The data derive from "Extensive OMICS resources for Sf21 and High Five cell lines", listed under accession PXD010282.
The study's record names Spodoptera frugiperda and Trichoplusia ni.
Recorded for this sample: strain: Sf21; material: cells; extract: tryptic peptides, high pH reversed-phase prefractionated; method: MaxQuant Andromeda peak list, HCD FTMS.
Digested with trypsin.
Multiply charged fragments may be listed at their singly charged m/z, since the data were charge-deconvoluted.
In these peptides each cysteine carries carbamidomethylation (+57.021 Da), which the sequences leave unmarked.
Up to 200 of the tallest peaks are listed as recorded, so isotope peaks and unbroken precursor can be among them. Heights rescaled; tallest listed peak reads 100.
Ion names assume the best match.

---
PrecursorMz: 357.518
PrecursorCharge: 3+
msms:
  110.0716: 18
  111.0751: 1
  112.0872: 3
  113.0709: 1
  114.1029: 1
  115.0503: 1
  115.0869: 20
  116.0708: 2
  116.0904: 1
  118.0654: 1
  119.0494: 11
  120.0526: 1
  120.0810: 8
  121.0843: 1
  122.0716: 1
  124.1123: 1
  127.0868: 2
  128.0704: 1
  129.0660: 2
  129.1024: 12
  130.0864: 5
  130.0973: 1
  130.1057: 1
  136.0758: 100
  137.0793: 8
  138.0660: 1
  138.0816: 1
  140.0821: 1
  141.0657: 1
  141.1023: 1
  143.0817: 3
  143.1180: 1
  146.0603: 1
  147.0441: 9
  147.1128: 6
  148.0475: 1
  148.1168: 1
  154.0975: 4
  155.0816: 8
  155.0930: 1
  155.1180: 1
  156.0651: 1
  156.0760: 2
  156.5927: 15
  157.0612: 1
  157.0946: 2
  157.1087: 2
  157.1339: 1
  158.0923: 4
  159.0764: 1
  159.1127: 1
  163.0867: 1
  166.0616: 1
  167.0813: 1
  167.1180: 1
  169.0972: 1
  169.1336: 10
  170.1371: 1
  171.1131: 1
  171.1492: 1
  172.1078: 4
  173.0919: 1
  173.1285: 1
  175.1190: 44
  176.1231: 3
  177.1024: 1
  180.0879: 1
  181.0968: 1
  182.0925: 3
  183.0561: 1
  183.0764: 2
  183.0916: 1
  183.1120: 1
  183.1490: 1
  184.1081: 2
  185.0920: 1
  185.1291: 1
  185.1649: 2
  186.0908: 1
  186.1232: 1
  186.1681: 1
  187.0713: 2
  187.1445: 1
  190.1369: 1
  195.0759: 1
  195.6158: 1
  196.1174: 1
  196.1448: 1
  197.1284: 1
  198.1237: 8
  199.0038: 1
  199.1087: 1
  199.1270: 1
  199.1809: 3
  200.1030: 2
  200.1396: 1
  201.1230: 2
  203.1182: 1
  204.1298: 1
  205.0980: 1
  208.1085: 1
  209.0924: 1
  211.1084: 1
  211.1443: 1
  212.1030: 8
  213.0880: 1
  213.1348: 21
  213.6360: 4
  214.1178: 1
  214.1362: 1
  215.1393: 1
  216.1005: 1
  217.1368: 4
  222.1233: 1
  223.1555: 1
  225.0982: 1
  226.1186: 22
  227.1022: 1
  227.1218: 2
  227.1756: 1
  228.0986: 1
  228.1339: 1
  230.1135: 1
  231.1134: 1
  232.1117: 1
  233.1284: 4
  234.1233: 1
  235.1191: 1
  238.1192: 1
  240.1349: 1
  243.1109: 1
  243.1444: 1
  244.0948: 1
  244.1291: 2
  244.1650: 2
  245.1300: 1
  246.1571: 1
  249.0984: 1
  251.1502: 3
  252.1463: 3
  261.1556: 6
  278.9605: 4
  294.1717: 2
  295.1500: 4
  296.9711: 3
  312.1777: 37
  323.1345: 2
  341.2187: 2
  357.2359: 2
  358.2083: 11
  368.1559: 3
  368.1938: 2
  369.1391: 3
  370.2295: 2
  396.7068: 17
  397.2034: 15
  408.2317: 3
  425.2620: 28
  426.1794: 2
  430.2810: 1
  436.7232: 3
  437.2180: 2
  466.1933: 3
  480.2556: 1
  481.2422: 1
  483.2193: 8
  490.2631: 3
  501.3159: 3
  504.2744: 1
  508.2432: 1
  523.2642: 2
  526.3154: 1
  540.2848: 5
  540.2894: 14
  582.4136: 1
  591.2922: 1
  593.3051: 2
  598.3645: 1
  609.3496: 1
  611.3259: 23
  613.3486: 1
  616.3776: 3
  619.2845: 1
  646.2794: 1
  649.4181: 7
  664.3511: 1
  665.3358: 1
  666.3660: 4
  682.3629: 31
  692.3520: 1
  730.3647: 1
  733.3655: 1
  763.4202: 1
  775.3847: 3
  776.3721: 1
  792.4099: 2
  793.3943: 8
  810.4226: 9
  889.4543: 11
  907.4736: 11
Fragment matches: 175.1190 is y1, 312.1777 is y2, 156.5927 is y2^2, 425.2620 is y3, 213.1348 is y3^2, 540.2894 is y4, 611.3259 is y5, 682.3629 is y6, 810.4226 is y7, 907.4736 is y8, 646.2794 is b6, 157.1087 is y1-18, 158.0923 is y1-17, 295.1500 is y2-17, 408.2317 is y3-17, 523.2642 is y4-17, 664.3511 is y6-18, 665.3358 is y6-17, 792.4099 is y7-18, 793.3943 is y7-17, 396.7068 is y7-18^2, 397.2034 is y7-17^2, 243.1109 is b2-18, 233.1284 is a2, 115.0869 is internal-AA-28, 143.0817 is internal-AA, 159.0764 is internal-AD-28, 172.1078 is internal-QA-28, 187.0713 is internal-AD, 198.1237 is internal-PQ-28, 200.1030 is internal-QA, 223.1555 is internal-LH-28, 226.1186 is internal-PQ, 251.1502 is internal-LH, 368.1938 is internal-PQAA, 437.2180 is internal-ADLH, 483.2193 is internal-PQAAD, 110.0716 is immonium H, 112.0872 is immonium R-17, 136.0758 is immonium Y, 111.0751 is immonium H iso1, 116.0904 is internal-AA-28 iso1, 137.0793 is immonium Y iso1, 138.0816 is immonium Y iso2, 157.0946 is y2^2 iso1, 176.1231 is y1 iso1, 199.1270 is internal-PQ-28 iso1, 213.6360 is y3^2 iso1, 214.1362 is y3^2 iso2, 227.1218 is internal-PQ iso1
Putative peptide: YPQAADLHR - firm
Modified residues: none; Explained intensity: 65%